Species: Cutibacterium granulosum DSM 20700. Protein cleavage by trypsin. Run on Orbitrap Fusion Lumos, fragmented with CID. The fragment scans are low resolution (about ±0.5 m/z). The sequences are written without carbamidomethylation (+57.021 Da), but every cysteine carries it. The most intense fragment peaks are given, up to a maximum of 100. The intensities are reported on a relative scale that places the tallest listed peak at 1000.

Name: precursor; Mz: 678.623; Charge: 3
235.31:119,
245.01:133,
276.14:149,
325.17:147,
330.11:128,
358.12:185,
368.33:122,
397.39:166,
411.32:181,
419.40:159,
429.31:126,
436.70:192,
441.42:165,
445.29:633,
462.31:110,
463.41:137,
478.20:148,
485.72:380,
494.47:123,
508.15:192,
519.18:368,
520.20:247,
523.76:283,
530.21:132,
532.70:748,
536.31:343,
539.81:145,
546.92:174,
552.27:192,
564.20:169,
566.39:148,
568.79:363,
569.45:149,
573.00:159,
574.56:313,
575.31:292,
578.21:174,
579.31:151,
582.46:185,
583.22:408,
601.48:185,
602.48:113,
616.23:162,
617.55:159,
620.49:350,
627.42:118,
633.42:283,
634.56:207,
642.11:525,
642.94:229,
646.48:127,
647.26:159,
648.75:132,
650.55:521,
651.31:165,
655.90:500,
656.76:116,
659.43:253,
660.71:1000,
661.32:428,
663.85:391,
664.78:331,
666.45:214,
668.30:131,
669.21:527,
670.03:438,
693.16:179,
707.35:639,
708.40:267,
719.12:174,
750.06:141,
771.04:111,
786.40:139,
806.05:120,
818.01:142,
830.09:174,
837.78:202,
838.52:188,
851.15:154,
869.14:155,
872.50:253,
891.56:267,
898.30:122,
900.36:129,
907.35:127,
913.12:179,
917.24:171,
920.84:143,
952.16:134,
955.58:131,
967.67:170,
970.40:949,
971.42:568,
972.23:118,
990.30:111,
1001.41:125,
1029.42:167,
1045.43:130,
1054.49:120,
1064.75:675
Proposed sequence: YMHNYNM[+15.9949]PPYSTGETGR - tentative; alternatively YM[+15.9949]HNYNMPPYSTGETGR - doubtful
The site of the modification is ambiguous.
Taxon: Cutibacterium granulosum
Precursor neutral mass: 2032.847 Da
Peak labels for the leading candidate: 970.40 = b7; 532.70 = y10++; 1064.75 = y10; 707.35 = y7; 971.42 = b7 isotope; 583.22 = b9++; 485.72 = b7++; 519.18 = y5; 620.49 = y6; 708.40 = y7 isotope; 462.31 = y4